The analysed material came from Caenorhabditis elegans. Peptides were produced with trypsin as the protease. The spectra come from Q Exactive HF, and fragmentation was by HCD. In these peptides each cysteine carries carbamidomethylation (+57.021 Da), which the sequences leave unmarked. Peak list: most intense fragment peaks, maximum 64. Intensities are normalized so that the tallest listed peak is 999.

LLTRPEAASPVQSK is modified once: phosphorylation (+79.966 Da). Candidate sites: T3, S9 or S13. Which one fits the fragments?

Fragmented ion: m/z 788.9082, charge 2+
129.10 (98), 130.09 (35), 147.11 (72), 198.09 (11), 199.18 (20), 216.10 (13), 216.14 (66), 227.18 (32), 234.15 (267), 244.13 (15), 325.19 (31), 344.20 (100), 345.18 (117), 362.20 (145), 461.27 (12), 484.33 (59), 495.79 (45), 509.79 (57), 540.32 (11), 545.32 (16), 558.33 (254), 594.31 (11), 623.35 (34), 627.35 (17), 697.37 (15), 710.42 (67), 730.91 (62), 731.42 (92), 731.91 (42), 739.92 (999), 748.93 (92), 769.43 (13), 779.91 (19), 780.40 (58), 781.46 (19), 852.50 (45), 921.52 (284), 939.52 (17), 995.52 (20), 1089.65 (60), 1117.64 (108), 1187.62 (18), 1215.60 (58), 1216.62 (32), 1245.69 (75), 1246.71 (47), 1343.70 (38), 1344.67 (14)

The site is S9: LLTRPEAAS[+79.9663]PVQSK. It is S9, and not S13, that fits y2 at 234.15, y3 at 362.20 and y5 at 558.33. b4 at 484.33, b6 at 710.42 and b8 at 852.50 can be explained by S9 but not by T3.

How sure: 99%
Peak identities:
739.92 p-H3PO4^2
921.52 b9-H3PO4
234.15 y2
558.33 y5
362.20 y3
345.18 y3-NH3
1117.64 b11-H3PO4
344.20 y3-H2O
129.10 y1-H2O
147.11 y1
710.42 b6
216.14 y2-H2O
484.33 b4
780.40 p-NH3^2
509.79 b10-H3PO4^2
852.50 b8
130.09 y1-NH3
623.35 b12-H3PO4^2
227.18 b2
325.19 internal PVQ
995.52 y10-H3PO4
199.18 a2
779.91 p-H2O^2
781.46 b7
627.35 y6-H3PO4
769.43 y8-H3PO4
216.10 internal QS
198.09 internal QS-H2O
540.32 y5-H2O